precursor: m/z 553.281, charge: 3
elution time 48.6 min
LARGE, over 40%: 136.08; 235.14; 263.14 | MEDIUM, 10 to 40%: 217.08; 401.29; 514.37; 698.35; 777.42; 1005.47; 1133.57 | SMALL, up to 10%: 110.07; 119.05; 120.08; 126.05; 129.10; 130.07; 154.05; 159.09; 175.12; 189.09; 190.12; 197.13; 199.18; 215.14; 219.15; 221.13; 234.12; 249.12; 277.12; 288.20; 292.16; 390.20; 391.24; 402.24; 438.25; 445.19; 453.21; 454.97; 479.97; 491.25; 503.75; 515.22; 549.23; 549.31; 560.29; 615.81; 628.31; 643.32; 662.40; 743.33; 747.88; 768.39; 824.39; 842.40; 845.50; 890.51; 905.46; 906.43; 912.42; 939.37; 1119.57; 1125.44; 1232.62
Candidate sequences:
1. YVFQ[+0.9840]LTHDVYKPF (confident, 99%)
Mods: deamidation on Q4; Molecular formula: C82H112N16O21; Calculated mass: 1656.8188 Da; Bond coverage: 9 of 12; Source protein: Connector enhancer of kinase suppressor of ras 1 (CNKSR1, Q969H4); Taxon: Homo sapiens; Stretches of unproven order: F3-Q4, V9-Y10, P12-F13
Fragment annotation: 110.07 immonium H; 120.08 immonium F; 136.08 immonium Y; 197.13 int LT-H2O; 215.14 int LT; 235.14 a2; 249.12 int FQ[+0.9840]-CO; 263.14 b2; 277.12 int FQ[+0.9840]; 292.16 int YK; 390.20 int FQ[+0.9840]L; 391.24 y3; 491.25 int FQ[+0.9840]LT; 503.75 y8++; 515.22 int HDVY; 560.29 y9++; 615.81 y10-H2O++; 698.35 b11++; 747.88 y12++; 768.39 y6; 905.46 y7; 1005.47 b8; 1119.57 y9

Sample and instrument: Sample organism: Homo sapiens. Method used for fragmentation: HCD.